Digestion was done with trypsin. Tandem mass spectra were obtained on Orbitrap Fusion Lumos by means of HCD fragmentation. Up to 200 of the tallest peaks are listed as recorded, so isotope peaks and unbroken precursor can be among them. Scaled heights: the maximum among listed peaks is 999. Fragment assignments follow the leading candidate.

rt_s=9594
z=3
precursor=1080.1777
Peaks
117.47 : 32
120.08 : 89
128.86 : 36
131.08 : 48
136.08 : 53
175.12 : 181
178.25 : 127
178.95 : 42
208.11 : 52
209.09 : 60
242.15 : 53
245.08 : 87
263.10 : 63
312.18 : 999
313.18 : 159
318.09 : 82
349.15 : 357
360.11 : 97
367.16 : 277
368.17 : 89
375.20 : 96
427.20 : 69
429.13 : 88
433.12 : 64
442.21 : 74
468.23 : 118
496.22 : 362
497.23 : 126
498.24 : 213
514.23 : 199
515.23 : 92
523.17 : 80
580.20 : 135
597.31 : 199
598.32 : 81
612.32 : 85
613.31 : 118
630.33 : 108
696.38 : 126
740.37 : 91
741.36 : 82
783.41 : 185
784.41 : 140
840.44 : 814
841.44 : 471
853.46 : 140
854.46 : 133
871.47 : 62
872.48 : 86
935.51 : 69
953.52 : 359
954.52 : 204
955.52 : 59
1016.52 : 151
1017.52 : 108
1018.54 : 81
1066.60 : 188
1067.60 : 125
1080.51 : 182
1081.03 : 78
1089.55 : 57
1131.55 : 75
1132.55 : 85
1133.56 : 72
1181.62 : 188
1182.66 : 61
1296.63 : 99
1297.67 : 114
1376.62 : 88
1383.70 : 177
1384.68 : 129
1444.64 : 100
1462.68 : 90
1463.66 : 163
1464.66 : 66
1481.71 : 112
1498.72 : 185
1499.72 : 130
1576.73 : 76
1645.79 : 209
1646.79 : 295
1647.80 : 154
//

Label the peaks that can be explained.
175.12	y1
312.18	y2
498.24	y4
597.31	y5
696.38	y6
783.41	y7
840.44	y8
953.52	y9
1066.60	y10
1181.62	y11
1383.70	y13
1498.72	y14
1645.79	y15
630.33	b6
871.47	b8
935.51	y9-H2O
1481.71	y14-NH3
208.11	b2-H2O
209.09	b2-NH3
367.16	b4-NH3
514.23	b5-NH3
612.32	b6-H2O
613.31	b6-NH3
740.37	b7-H2O
741.36	b7-NH3
853.46	b8-H2O
1016.52	b9-H2O
1131.55	b10-H2O
1376.62	b12-NH3
1462.68	b13-H2O
1576.73	b14-NH3
242.15	QL internal
245.08	DE internal
263.10	FD internal
318.09	DSD internal
360.11	DED internal
375.20	FVQ internal
433.12	DSDD internal
523.17	YDED internal
120.08	imm F
136.08	imm Y
313.18	y2 M+1
368.17	b4-NH3 M+1
515.23	b5-NH3 M+1
598.32	y5 M+1
784.41	y7 M+1
841.44	y8 M+1
854.46	b8-H2O M+1
954.52	y9 M+1
955.52	y9 M+2
1017.52	b9-H2O M+1
1067.60	y10 M+1
1132.55	b10-H2O M+1
1133.56	b10-H2O M+2
1499.72	y14 M+1
1646.79	y15 M+1
1647.80	y15 M+2

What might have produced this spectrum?
QPGTFVQLYDEDSIFDSDDLLGSVVADHR
P(correct): 0.99
Lower-ranked matches: nothing close